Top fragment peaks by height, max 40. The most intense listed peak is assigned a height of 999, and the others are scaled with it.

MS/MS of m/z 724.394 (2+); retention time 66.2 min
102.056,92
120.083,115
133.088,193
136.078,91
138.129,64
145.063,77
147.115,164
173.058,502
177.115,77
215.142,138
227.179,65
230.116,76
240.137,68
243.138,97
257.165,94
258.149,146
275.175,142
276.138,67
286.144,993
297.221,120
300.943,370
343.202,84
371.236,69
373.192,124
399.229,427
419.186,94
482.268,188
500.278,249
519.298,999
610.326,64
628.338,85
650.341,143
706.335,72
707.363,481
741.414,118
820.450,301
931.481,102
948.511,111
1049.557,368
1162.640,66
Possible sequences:
1) [Carbamyl]-ELLTQLGMPFQK [90%]
Modified residues: carbamylation on the N-terminus | Explained intensity: 83% | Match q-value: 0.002 | Precursor neutral mass: 1446.773 Da | Order not shown by the fragments: P9-F10
Interpreted peaks: 147.115 (y1); 275.175 (y2); 519.298 (y4); 650.341 (y5); 707.363 (y6); 820.450 (y7); 948.511 (y8); 1049.557 (y9); 1162.640 (y10); 173.058 (b1); 286.144 (b2); 399.229 (b3); 500.278 (b4); 628.338 (b5); 257.165 (y2-H2O); 931.481 (y8-NH3); 482.268 (b4-H2O); 610.326 (b5-H2O); 145.063 (a1); 258.149 (a2); 371.236 (a3); 215.142 (internal LT); 227.179 (internal LL); 230.116 (internal TQ); 276.138 (internal FQ); 343.202 (internal LTQ); 373.192 (internal PFQ); 102.056 (imm E); 120.083 (imm F)

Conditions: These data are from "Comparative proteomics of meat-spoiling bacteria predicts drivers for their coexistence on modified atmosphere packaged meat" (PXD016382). Sample conditions: material: bacterial cells; medium: meat simulation medium; time: exponential growth phase. The protease used was trypsin. The peptide ions were fragmented by HCD; the mass spectrometer was Q Exactive HF-X.